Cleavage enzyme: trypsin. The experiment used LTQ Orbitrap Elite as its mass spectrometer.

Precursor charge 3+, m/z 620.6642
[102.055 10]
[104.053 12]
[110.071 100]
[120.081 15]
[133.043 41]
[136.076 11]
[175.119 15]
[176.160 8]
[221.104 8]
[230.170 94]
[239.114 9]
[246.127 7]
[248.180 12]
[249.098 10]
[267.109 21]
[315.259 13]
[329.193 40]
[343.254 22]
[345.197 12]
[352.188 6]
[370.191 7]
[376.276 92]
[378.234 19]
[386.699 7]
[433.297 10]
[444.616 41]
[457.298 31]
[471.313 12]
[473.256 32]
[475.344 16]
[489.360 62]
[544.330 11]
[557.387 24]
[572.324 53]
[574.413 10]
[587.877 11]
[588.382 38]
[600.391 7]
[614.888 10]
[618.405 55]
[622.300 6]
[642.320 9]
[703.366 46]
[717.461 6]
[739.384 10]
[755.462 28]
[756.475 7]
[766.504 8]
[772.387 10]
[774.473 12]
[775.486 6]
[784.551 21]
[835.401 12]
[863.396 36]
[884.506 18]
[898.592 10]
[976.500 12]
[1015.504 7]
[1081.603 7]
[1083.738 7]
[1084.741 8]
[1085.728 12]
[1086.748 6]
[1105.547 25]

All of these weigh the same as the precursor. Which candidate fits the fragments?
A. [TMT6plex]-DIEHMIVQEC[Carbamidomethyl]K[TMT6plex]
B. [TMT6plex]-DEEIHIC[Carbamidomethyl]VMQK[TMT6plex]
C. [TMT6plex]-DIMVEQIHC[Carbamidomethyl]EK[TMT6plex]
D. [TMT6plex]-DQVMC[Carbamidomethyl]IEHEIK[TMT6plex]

Chosen: D ([TMT6plex]-DQVMC[Carbamidomethyl]IEHEIK[TMT6plex]). b and y ions that find a matching peak: 2 for A, 2 for B, 2 for C and 11 for D.

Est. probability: 99%
Matched peaks: 102.055 [imm. E], 104.053 [imm. M], 110.071 [imm. H], 133.043 [imm. C(cam)], 230.170 [tag ion], 239.114 [internal-EH-28], 249.098 [internal-EH-18], 267.109 [internal-EH], 345.197 [b1], 376.276 [y1], 378.234 [y4^2], 473.256 [b2], 489.360 [y2], 544.330 [a3], 572.324 [b3], 600.391 [y3-18], 618.405 [y3], 703.366 [b4], 755.462 [y4], 835.401 [a5], 863.396 [b5], 884.506 [y5]